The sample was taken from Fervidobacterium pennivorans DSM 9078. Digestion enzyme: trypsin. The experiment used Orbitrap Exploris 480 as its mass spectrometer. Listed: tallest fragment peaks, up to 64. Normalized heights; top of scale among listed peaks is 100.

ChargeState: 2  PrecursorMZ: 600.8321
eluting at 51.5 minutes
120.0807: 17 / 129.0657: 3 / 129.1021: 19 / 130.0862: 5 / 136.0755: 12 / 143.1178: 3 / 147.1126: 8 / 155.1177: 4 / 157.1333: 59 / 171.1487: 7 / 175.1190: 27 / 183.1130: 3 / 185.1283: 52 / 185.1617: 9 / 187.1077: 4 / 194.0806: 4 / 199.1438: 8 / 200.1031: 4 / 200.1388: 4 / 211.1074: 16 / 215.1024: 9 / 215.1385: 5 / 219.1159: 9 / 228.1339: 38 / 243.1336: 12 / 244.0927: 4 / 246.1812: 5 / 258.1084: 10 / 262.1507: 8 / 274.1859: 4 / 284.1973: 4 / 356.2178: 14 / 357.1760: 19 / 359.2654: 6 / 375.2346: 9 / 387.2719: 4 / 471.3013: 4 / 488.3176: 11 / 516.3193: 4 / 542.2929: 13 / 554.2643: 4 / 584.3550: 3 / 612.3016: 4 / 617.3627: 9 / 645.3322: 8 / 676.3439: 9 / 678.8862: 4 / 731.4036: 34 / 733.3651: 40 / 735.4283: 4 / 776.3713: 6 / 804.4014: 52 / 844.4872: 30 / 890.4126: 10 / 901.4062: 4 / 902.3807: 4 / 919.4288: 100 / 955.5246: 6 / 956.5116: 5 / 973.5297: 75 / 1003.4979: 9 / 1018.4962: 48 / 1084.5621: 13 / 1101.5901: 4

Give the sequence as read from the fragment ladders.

The neutral mass is 1199.650 Da for the 2+ precursor at m/z 600.8321.

y ladder (C-terminus first), start = water + proton (19.018):
y1 175.1190: +156.1012 = R
y2 262.1507: +87.0317 = S
y3 375.2346: +113.0839 = L/I
y4 488.3176: +113.0830 = L/I
y5 617.3627: +129.0451 = E
y6 731.4036: +114.0409 = N
y7 844.4872: +113.0836 = L/I
y8 973.5297: +129.0425 = E
y9 1101.5901: +128.0604 = Q
What is left from the last y ion to MH+: 99.07 = V

For the b series, read from the N-terminus and start from a proton (1.007):
b2 228.1339: +227.1266 = a gap consistent with A + R, or L/I + N, or Q + V
b3 357.1760: +129.0421 = E

The peptide that matches is VQEINEIISR, with a calculated mass of 1199.651 Da. The mass differences alone cannot distinguish L from I.

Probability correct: 99%
Ions assigned:
175.12,y1
200.14,a2
211.11,b2-NH3
228.13,b2
262.15,y2
356.22,int EII
357.18,b3
375.23,y3
488.32,y4
542.29,y9-H2O++
617.36,y5
731.40,y6
844.49,y7
955.52,y8-H2O
956.51,y8-NH3
973.53,y8
1084.56,y9-NH3
1101.59,y9
Probably mixed in: ALVDAGC(cam)EIVR (2+), giving b2 185.13, y2 274.19, b3 284.20, y3 387.27, y5 676.34, y6 733.37, y7 804.40, y8 919.43, y9 1018.50